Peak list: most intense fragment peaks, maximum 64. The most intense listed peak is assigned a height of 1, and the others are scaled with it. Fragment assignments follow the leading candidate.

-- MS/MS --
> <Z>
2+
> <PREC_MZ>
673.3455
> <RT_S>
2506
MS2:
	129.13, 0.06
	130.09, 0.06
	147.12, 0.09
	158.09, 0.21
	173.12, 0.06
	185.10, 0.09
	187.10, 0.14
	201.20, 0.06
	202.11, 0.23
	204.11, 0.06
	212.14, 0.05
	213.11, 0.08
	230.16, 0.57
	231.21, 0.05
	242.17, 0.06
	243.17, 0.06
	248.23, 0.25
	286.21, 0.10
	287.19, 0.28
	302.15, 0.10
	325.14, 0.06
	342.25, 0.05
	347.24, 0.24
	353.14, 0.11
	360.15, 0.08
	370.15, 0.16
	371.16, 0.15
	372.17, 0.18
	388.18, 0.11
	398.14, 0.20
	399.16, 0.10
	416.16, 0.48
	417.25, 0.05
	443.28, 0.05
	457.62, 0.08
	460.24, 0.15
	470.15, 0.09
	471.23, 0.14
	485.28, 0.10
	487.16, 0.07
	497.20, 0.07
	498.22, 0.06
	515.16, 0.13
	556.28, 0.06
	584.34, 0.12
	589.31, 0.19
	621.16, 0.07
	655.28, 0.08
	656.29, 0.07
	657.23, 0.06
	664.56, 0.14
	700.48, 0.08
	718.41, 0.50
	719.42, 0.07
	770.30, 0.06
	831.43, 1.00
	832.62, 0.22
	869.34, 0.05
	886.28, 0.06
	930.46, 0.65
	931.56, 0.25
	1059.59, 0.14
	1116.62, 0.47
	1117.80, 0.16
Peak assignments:
147.12 y1 +K
248.23 y2 +T
347.24 y3 +V
460.24 y4 +I
589.31 y5 +E
718.41 y6 +E
831.43 y7 +L
930.46 y8 +V
1059.59 y9 +E
1116.62 y10 +G
230.16 b2 +GD[+57.0215]
287.19 b3 +G
416.16 b4 +E
515.16 b5 +V
886.28 b8 +LEE
129.13 y1-H2O
443.28 y4-NH3
700.48 y6-H2O
212.14 b2-H2O
398.14 b4-H2O
497.20 b5-H2O
202.11 a2
388.18 a4
487.16 a5
664.56 precursor-H2O++
417.25 b4 13C
719.42 y6 13C
832.62 y7 13C
931.56 y8 13C
1117.80 y10 13C
Peptide call: GD[+57.0215]GEVLEEIVTK (30%); or [+57.0215]-GDGEVLEEIVTK (30%); or none of these (40%)
The peaks do not settle the modification site.

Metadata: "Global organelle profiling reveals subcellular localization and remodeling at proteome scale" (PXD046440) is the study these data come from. Organisms in this study: Homo sapiens and Human coronavirus OC43. The study maps the subcellular location of human proteins by immuno-capture of organelles and subcellular structures from HEK293 cells carrying CRISPR-introduced endogenous tags, followed by mass spectrometry. It also profiles how protein localization changes after infection with coronavirus OC43. A centrifugation-based nuclear/organelle/cytosol fractionation complements the immunoprecipitations. Experimental condition: strain: HEK293; material: cells. Proteolysis was carried out with trypsin. Acquisition: HCD on Orbitrap Fusion Lumos. MS2 resolution: low (0.5 m/z tolerance).